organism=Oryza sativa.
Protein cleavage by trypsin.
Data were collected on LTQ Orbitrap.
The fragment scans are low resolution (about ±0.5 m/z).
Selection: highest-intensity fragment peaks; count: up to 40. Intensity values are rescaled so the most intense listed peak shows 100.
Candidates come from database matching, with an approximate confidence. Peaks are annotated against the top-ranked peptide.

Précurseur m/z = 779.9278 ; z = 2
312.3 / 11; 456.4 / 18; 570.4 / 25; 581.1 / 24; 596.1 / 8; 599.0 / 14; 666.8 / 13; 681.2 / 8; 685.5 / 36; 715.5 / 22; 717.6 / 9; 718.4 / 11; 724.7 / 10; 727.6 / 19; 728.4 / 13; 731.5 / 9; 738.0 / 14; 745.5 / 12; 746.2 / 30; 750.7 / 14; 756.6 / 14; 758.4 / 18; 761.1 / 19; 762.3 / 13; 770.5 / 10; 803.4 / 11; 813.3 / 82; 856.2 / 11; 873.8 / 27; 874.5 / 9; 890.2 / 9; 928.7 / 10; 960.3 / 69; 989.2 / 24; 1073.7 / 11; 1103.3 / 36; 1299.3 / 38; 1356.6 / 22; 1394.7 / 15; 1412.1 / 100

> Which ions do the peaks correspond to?
y_4 (456.4), y_6 (685.5), y_8 (813.3), y_9 (960.3), b_6 (599.0), b_7 (746.2), b_8 (803.4), b_9 (874.5), b_10 (989.2), b_11 (1103.3), b_13 (1299.3), b_6-H2O (581.1), b_9-H2O (856.2)

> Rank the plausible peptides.
ATAELLFGADNPVLK [confident]

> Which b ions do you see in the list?
b6, b7, b8, b9, b10, b11 and b13.

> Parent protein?
Aspartate aminotransferase (Os02g0797500, Q6KAJ2), residues 133 to 147.

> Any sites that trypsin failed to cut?
Zero missed sites.

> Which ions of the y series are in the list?
y4, y6, y8 and y9.